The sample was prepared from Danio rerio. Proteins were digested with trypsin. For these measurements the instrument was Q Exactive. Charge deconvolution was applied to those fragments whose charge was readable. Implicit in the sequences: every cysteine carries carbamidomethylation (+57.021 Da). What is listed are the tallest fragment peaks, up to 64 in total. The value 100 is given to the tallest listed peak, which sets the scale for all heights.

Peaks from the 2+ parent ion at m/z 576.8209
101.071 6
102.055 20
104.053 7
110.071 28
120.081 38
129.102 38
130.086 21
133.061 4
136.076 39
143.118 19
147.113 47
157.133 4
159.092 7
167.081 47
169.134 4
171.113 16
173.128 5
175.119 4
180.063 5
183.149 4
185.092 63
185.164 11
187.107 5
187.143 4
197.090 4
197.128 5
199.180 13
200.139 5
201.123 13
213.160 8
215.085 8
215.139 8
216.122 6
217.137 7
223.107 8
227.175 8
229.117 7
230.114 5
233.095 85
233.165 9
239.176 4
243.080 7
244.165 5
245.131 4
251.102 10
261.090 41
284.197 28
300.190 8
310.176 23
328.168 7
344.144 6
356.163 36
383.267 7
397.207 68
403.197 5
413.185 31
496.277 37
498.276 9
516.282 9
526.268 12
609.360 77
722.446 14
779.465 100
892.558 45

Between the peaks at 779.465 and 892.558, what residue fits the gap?
Observed 113.093, residue mass 113.084, matched to leucine or isoleucine (L/I).

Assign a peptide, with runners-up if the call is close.
EMLGILVSYK [0.99]

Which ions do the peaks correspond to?
a1 102.06 | M immonium 104.05 | y1-H2O 129.10 | y1-NH3 130.09 | Y immonium 136.08 | int. LG-CO 143.12 | y1 147.11 | int. LG 171.11 | int. LV-CO 185.16 | int. VS 187.11 | int. IL-CO 199.18 | int. LV 213.16 | int. ML-CO 217.14 | int. SY-CO 223.11 | int. IL 227.18 | a2 233.10 | b2-H2O 243.08 | int. ML 245.13 | int. SY 251.10 | b2 261.09 | int. LGI 284.20 | int. LVS 300.19 | y2 310.18 | b3-H2O 356.16 | int. GILV 383.27 | y3 397.21 | b4-H2O 413.19 | y4 496.28 | b5-H2O 526.27 | y5 609.36 | y6 722.45 | y7 779.47 | y8 892.56

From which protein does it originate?
Arrestin 3a, retinal (X-arrestin) isoform X1 (arr3a, A0AC58GJK7), residues 381 to 390.